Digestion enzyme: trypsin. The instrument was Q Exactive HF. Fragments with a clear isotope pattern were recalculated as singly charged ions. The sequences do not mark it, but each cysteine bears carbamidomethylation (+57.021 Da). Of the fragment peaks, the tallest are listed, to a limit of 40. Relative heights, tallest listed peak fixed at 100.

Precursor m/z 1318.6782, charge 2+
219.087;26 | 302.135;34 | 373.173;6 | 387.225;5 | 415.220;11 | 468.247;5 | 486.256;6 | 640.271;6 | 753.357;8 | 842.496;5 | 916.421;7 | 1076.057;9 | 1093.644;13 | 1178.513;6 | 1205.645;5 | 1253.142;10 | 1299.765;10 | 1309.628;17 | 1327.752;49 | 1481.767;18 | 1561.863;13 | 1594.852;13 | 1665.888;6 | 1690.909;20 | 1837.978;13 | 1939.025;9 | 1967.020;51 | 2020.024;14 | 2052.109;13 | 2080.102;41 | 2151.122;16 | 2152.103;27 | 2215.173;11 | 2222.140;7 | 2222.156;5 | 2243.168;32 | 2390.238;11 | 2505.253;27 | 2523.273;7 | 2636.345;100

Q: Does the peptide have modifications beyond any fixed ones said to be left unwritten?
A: No, nothing to report.

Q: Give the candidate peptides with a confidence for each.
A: TAEIAPIQLRPHPHEFELYFDI (0.99)

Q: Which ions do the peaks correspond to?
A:
302.135	b3
387.225	a4
415.220	b4
468.247	b5-H2O
486.256	b5
640.271	int. PHEFE
753.357	int. PHEFEL
1076.057	y17 2+
1093.644	b10
1253.142	b21 2+
1299.765	a12
1327.752	b12
1561.863	b14
1690.909	b15
1837.978	b16
1939.025	a17
1967.020	b17
2052.109	a18
2080.102	b18
2151.122	y17
2215.173	a19
2222.140	y18
2243.168	b19
2390.238	b20
2505.253	b21
2636.345	p